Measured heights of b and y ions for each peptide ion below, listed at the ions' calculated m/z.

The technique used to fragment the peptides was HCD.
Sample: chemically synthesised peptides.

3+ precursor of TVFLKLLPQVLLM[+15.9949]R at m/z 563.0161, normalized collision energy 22
m_z 175.119; ab 6; ann y1
m_z 201.123; ab 366; ann b2
m_z 274.665; ab 32; ann y4(2+)
m_z 322.154; ab 20; ann y2
m_z 324.199; ab 22; ann y5(2+)
m_z 348.192; ab 36; ann b3
m_z 408.273; ab 5; ann b7(2+)
m_z 435.238; ab 104; ann y3
m_z 436.755; ab 235; ann y7(2+)
m_z 456.799; ab 12; ann b8(2+)
m_z 461.276; ab 11; ann b4
m_z 493.297; ab 6; ann y8(2+)
m_z 520.829; ab 55; ann b9(2+)
m_z 548.323; ab 152; ann y4
m_z 549.839; ab 2; ann y9(2+)
m_z 570.363; ab 59; ann b10(2+)
m_z 589.371; ab 5; ann b5
m_z 613.886; ab 60; ann y10(2+)
m_z 626.905; ab 13; ann b11(2+)
m_z 647.391; ab 96; ann y5
m_z 670.428; ab 95; ann y11(2+)
m_z 683.447; ab 3; ann b12(2+)
m_z 702.455; ab 24; ann b6
m_z 743.963; ab 999; ann y12(2+)
m_z 775.449; ab 16; ann y6
m_z 793.497; ab 12; ann y13(2+)
m_z 815.539; ab 90; ann b7
m_z 872.502; ab 70; ann y7
m_z 912.592; ab 4; ann b8
m_z 985.586; ab 12; ann y8
m_z 1040.650; ab 30; ann b9
m_z 1098.670; ab 11; ann y9
m_z 1139.719; ab 14; ann b10

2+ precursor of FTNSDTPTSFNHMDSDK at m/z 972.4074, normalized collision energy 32
m_z 147.113; ab 58; ann y1
m_z 249.123; ab 206; ann b2
m_z 262.140; ab 34; ann y2
m_z 349.172; ab 210; ann y3
m_z 363.166; ab 74; ann b3
m_z 450.198; ab 88; ann b4
m_z 464.199; ab 163; ann y4
m_z 565.225; ab 121; ann b5
m_z 595.239; ab 243; ann y5
m_z 639.775; ab 129; ann y11(2+)
m_z 666.273; ab 144; ann b6
m_z 690.298; ab 97; ann y12(2+)
m_z 732.298; ab 211; ann y6
m_z 791.328; ab 57; ann y14(2+)
m_z 846.341; ab 168; ann y7
m_z 848.349; ab 72; ann y15(2+)
m_z 898.873; ab 33; ann y16(2+)
m_z 899.355; ab 28; ann b16(2+)
m_z 993.409; ab 108; ann y8
m_z 1080.442; ab 185; ann y9
m_z 1181.489; ab 121; ann y10
m_z 1278.542; ab 999; ann y11
m_z 1349.576; ab 28; ann b12
m_z 1379.590; ab 259; ann y12
m_z 1480.616; ab 30; ann b13
m_z 1494.617; ab 121; ann y13
m_z 1581.649; ab 84; ann y14
m_z 1595.643; ab 32; ann b14
m_z 1695.692; ab 35; ann y15

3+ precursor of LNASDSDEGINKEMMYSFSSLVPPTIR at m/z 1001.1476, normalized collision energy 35
m_z 175.119; ab 128; ann y1
m_z 228.134; ab 233; ann b2
m_z 243.655; ab 7; ann y4(2+)
m_z 288.203; ab 28; ann y2
m_z 292.182; ab 46; ann y5(2+)
m_z 299.171; ab 70; ann b3
m_z 386.203; ab 11; ann b4
m_z 389.251; ab 16; ann y3
m_z 486.303; ab 92; ann y4
m_z 501.230; ab 21; ann b5
m_z 583.356; ab 999; ann y5
m_z 682.425; ab 280; ann y6
m_z 687.313; ab 17; ann b13(2+)
m_z 703.289; ab 17; ann b7
m_z 752.833; ab 10; ann b14(2+)
m_z 795.509; ab 106; ann y7
m_z 818.353; ab 7; ann b15(2+)
m_z 832.332; ab 10; ann b8
m_z 882.541; ab 143; ann y8
m_z 889.353; ab 24; ann b9
m_z 969.573; ab 212; ann y9
m_z 1002.437; ab 17; ann b10
m_z 1116.641; ab 78; ann y10
m_z 1203.673; ab 100; ann y11
m_z 1366.737; ab 49; ann y12
m_z 1373.618; ab 20; ann b13
m_z 1497.777; ab 22; ann y13
m_z 1504.658; ab 15; ann b14
m_z 1628.818; ab 21; ann y14
m_z 1635.699; ab 6; ann b15
m_z 1757.860; ab 14; ann y15